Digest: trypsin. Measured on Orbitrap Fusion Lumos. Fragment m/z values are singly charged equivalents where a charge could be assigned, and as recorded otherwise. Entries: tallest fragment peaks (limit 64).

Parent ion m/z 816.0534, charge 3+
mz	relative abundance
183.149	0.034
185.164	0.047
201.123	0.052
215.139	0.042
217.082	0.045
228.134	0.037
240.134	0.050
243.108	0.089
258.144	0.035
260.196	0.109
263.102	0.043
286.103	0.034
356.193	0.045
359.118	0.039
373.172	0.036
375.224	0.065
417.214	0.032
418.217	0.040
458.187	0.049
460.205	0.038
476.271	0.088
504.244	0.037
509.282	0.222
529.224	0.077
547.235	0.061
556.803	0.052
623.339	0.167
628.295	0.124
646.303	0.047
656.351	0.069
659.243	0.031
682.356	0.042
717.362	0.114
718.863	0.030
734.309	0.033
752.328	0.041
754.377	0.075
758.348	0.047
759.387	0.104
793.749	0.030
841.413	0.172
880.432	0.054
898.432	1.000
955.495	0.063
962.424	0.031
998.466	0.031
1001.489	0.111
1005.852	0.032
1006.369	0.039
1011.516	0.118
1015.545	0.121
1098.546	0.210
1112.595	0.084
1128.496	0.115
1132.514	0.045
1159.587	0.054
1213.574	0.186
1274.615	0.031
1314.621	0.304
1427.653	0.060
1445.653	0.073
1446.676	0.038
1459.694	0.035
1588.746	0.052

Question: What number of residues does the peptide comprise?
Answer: 23 residues long.

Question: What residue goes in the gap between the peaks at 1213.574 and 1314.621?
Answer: A gap of 101.047 fits threonine (T), residue mass 101.048.

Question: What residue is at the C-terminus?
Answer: Lysine [K].

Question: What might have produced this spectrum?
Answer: AVSDSSVINQMTDSLGSMFTDIK
Assignment confidence: very strong

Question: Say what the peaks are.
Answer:
ion	m/z
y2	260.20
y3	375.22
y4	476.27
y5	623.34
y6	754.38
y7	841.41
y8	898.43
y9	1011.52
y10	1098.55
y11	1213.57
y12	1314.62
y13	1445.65
b3	258.14
b4	373.17
b5	460.21
b6	547.24
b7	646.30
b8	759.39
b10	1001.49
y13-H2O	1427.65
b3-H2O	240.13
b6-H2O	529.22
b7-H2O	628.30
int(SL)	201.12
int(TD)	217.08
int(IN)	228.13
int(NQ)	243.11
int(INQ)	356.19

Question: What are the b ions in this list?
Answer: b3, b4, b5, b6, b7, b8 and b10.

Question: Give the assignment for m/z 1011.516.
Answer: The annotation at m/z 1011.516 is y9, which stands for the last 9 residues (LGSMFTDIK), charge 1+.